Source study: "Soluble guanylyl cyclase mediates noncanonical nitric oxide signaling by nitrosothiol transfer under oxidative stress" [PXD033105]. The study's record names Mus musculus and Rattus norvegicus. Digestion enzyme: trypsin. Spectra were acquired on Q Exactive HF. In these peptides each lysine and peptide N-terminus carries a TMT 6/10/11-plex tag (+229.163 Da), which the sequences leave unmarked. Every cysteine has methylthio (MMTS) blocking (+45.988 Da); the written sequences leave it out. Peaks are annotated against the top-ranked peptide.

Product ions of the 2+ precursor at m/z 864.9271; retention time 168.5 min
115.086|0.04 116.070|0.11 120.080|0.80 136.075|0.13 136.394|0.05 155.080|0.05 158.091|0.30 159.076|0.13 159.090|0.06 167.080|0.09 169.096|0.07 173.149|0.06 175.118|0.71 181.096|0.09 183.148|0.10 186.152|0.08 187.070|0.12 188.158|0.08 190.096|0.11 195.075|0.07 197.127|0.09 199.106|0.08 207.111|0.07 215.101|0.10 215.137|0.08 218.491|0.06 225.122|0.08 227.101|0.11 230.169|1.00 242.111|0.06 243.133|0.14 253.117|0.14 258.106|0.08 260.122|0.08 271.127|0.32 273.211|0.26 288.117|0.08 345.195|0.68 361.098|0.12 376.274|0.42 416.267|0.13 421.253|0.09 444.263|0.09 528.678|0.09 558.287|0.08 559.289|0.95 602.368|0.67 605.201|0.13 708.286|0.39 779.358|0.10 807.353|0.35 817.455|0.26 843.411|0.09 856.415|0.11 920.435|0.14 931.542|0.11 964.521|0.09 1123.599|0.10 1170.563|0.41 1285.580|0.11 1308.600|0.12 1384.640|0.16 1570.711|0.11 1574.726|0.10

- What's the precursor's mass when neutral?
  Take the m/z, subtract 1.00728, multiply what remains by 2, and you get 1727.840 Da.

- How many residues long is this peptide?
  13 residues in total.

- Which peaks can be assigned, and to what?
  175.118 (y1); 421.253 (y3); 1170.563 (y10); 1285.580 (y11); 1384.640 (y12); 345.195 (b1); 444.263 (b2); 559.289 (b3); 708.286 (b4); 807.353 (b5); 920.435 (b6); 1308.600 (b10); 158.091 (y1-NH3); 416.267 (a2); 779.358 (a5); 856.415 (precursor-NH3²⁺); 159.076 (internal TG); 187.070 (internal GE); 197.127 (internal LT-H2O); 215.101 (internal VD); 215.137 (internal LT); 242.111 (internal TTG-H2O); 260.122 (internal TTG); 288.117 (internal TGE); 120.080 (imm(F)); 230.169 (cleaved tag)

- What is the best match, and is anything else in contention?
  1) DVDCVLTTGEVFR: confident

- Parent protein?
  Cytosolic iron-sulfur assembly component 3 (Ciao3, Q7TMW6, Mus musculus), residues 267 to 279 (not unique: other genes encoding it, 1).

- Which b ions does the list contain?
  b1, b2, b3, b4, b5, b6 and b10.

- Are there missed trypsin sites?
  None present.